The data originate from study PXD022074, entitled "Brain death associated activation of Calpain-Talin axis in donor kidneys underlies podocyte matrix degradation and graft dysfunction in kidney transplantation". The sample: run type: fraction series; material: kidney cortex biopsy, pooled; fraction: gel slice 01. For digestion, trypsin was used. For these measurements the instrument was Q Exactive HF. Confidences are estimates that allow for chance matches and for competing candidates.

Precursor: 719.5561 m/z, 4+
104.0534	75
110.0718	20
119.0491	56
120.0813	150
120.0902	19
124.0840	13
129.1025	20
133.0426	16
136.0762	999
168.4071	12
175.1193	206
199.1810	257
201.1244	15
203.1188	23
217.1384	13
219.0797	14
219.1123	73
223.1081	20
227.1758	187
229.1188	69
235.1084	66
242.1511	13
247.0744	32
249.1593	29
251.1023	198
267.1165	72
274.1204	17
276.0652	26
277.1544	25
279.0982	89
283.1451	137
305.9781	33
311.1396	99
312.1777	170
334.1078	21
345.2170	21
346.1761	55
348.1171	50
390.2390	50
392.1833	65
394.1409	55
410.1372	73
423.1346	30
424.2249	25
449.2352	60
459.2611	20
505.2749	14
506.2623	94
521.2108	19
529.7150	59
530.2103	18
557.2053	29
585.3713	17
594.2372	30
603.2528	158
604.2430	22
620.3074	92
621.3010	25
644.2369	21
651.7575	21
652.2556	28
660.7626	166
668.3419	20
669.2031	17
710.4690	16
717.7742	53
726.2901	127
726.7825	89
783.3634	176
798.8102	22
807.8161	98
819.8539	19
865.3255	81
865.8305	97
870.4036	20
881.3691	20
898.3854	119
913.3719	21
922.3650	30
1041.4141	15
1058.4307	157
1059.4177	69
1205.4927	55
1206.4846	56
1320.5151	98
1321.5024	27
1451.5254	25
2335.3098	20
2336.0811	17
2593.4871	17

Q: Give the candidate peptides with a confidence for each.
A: LLYFMDSYLDYMDFC(cam)DYNGHHR
Posterior probability: 0.99

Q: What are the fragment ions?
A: imm. Y at 136.0762, a2 at 199.1810, y1 at 175.1193, internal-SY at 251.1023, b2 at 227.1758, b6 at 783.3634, y2 at 312.1777, y10^2 at 660.7626, y9^2 at 603.2528, y8 at 1058.4307, imm. F at 120.0813, internal-YF-28 at 283.1451, y11^2 at 726.2901, y7 at 898.3854, internal-YF at 311.1396, y12^2 at 807.8161, y10 at 1320.5151, y13^2 M+1 at 865.8305, y4 at 506.2623, y5 at 620.3074, internal-DY at 279.0982, y13^2 at 865.3255, imm. M at 104.0534, internal-DYM at 410.1372, internal-LD at 229.1188, y6^2 at 392.1833, y3 at 449.2352, y8^2 at 529.7150, internal-FMD at 394.1409, y9 at 1205.4927, y11-17^2 at 717.7742, b3 at 390.2390, internal-MD at 247.0744, y9-18^2 at 594.2372, internal-DFC(cam) at 423.1346, internal-LY-28 at 249.1593, internal-YFMD at 557.2053, y10-17^2 at 652.2556, internal-C(cam)D at 276.0652, internal-LYF at 424.2249, internal-LY at 277.1544, y12-18^2 at 798.8102, internal-MDS at 334.1078, y10-18^2 at 651.7575, y14-17^2 at 913.3719, y7-17 at 881.3691, b7 at 870.4036, imm. H at 110.0718, internal-SY-28 at 223.1081, b5 at 668.3419, y8-17^2 at 521.2108, imm. C(cam) at 133.0426, y8-17 at 1041.4141, internal-LD-28 at 201.1244, internal-MD-28 at 219.0797

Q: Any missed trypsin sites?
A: Zero missed sites.

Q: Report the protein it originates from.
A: Low-density lipoprotein receptor-related protein 2 (LRP2, P98164), residues 1611 to 1632.